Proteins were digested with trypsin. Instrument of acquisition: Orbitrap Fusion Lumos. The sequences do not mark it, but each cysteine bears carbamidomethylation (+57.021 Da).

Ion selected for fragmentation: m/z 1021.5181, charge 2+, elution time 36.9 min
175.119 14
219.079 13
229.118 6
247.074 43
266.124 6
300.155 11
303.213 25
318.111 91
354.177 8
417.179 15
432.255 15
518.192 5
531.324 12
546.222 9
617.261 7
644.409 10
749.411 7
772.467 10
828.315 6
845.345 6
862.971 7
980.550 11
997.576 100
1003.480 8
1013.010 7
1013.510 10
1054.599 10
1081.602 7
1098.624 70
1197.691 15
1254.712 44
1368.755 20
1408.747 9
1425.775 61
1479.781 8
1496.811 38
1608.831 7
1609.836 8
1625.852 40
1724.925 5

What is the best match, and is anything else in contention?
DMAVEAGNGVTPQQLVEKR - near certain, 99%

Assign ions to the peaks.
175.119: y1, 219.079: a2, 229.118: internal VE, 247.074: b2, 300.155: internal AVE, 303.213: y2, 318.111: b3, 354.177: internal PQQ, 417.179: b4, 432.255: y3, 531.324: y4, 546.222: b5, 617.261: b6, 644.409: y5, 772.467: y6, 828.315: b9-17, 845.345: b9, 862.971: y16^2, 980.550: y8-17, 997.576: y8, 1013.010: prec-17^2, 1013.510: prec-17^2 13C, 1081.602: y9-17, 1098.624: y9, 1197.691: y10, 1254.712: y11, 1368.755: y12, 1408.747: y13-17, 1425.775: y13, 1479.781: y14-17, 1496.811: y14, 1608.831: y15-17, 1609.836: y15-17 13C, 1625.852: y15, 1724.925: y16

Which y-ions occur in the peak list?
y1, y2, y3, y4, y5, y6, y8, y9, y10, y11, y12, y13, y14, y15 and y16.

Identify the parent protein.
Putative peptidyl-prolyl cis-trans isomerase (PIOMA14_I_1800, A0A0S3ULB6), residues 262 to 280; it is shared, with other genes numbering 8.